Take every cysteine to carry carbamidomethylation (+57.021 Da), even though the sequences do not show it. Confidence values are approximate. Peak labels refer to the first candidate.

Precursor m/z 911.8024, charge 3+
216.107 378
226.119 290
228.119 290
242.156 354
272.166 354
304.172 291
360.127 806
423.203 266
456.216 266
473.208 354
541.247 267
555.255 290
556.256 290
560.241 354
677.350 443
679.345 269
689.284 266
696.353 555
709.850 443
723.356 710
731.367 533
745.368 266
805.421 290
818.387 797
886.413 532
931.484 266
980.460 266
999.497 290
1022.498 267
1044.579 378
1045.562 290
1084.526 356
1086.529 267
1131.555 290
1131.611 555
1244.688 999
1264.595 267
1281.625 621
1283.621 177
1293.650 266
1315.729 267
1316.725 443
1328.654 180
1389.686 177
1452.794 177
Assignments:
731.367  y6
818.387  y7 +S
931.484  y8 +L
1044.579  y9 +L
1131.611  y10 +S
1244.688  y11 +I
1315.729  y12 +A
1452.794  y13 +H
360.127  b3 +[Acetyl]-MEG
473.208  b4 +L
723.356  b6 +LH
886.413  b7 +Y
999.497  b8 +I
1281.625  b11 +NPA
709.850  b12++ +H
745.368  b13++ +A
1264.595  b11-NH3
Peptide call: [Acetyl]-MEGLLHYINPAHAISLLSALNEER (high, 99%)
Modifications: acetylation on the N-terminus
Precursor error: -3.7 ppm
Cleavages seen: 13 of 23
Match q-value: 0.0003
Source protein: Zinc finger and BTB domain-containing protein 21 (ZBTB21, Q9ULJ3)
Residues: 1-24
Species: Homo sapiens
Measured neutral mass: 2732.385 Da
Residues the ladder does not order: M1-G3, L5-H6, N9-A11, A19-R24

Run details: Organism of origin: Homo sapiens. Tryptic peptides from 4 µg cell lysate, injected onto 2 m monolithic silica C18 capillary column (100 µm i.d.), 8 h gradient at 500 nL/min, TripleTOF 5600. Experimental condition: material: induced pluripotent stem cells; strain: 32R1-P32. Digest: trypsin. Spectra from TripleTOF 5600.